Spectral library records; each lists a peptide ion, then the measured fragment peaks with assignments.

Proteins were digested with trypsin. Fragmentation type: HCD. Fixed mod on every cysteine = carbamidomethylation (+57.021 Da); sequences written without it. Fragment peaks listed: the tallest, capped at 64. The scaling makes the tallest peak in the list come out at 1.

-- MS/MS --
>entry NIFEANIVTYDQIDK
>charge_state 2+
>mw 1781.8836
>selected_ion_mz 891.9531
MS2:
1560.762/0.26
1555.763/0.22 y(13)
1543.758/0.11
1508.735/0.13
1485.684/0.23
1408.701/0.18 b(12)
1354.635/0.36
1316.701/0.25
1279.651/0.26 y(11)
1265.629/0.11
1227.557/0.11
1209.579/0.13
1208.610/0.17 y(10)
1152.558/0.32
1151.560/0.28
1150.563/0.25
1097.586/0.12
1094.563/0.12 y(9)
1064.534/0.12
1063.544/0.18
996.457/0.30
981.486/0.50 y(8)
980.440/0.14
975.441/0.14
948.493/0.12
934.517/0.12
909.422/0.12
882.429/0.31 y(7)
854.393/0.11
821.441/0.13
796.341/0.20
787.465/0.11
781.392/0.26
780.890/0.18
753.322/0.14
689.369/0.12
683.253/0.17
618.316/0.19 y(5)
609.270/0.15
575.283/0.12 b(5)
560.304/0.12
432.210/0.22
375.203/0.11 b(3)
299.173/0.40 internal ANI
277.121/0.15
274.123/0.12
261.158/0.14
254.150/0.15
252.110/0.32
244.093/0.13
234.145/0.19
230.114/0.14
228.135/0.58 b(2)
226.155/0.11
216.098/0.18
200.140/1.00 a(2)
199.181/0.14
186.088/0.17
183.150/0.12
183.114/0.11
169.134/0.15
159.092/0.18
158.093/0.13
155.082/0.17
Estimated confidence: firm

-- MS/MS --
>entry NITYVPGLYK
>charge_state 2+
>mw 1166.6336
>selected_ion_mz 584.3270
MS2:
1063.574/0.04
995.509/0.05
966.482/0.06
965.497/0.04
952.470/0.07
940.515/0.28 y(8)
906.470/0.04
892.476/0.11
839.466/0.10 y(7)
805.402/0.05
779.393/0.17
745.406/0.09
676.407/0.14 y(6)
666.315/0.15
658.339/0.06
632.326/0.05
577.335/0.75 y(5)
537.266/0.05
498.262/0.05
431.230/0.07 internal PGLY
425.182/0.04
408.225/0.06
403.235/0.06
388.166/0.05
357.250/0.04
311.174/0.07 b(3)-H2O
310.175/0.09 y(2)
302.100/0.05
274.120/0.06
272.176/0.04
268.166/0.09 internal PGL
265.118/0.09 internal TY
261.158/0.11
250.119/0.17
249.160/0.04
246.125/0.04
243.135/0.05
237.123/0.09 internal TY-CO
233.165/0.06
233.092/0.05
228.134/0.19 b(2)
217.137/0.05
216.098/0.09
215.139/0.05 internal IT
211.107/0.04 b(2)-NH3
202.083/0.08
200.140/1.00 a(2)
185.165/0.07
183.113/0.16
175.119/0.06
174.088/0.12
173.129/0.07
159.092/0.28
157.134/0.05
157.062/0.06
156.077/0.04
155.118/0.16
147.113/0.20 y(1)
141.102/0.07
136.076/0.38 imm Y
130.086/0.11 y(1)-NH3
130.065/0.04
129.102/0.32 y(1)-H2O
129.066/0.06
Estimated confidence: firm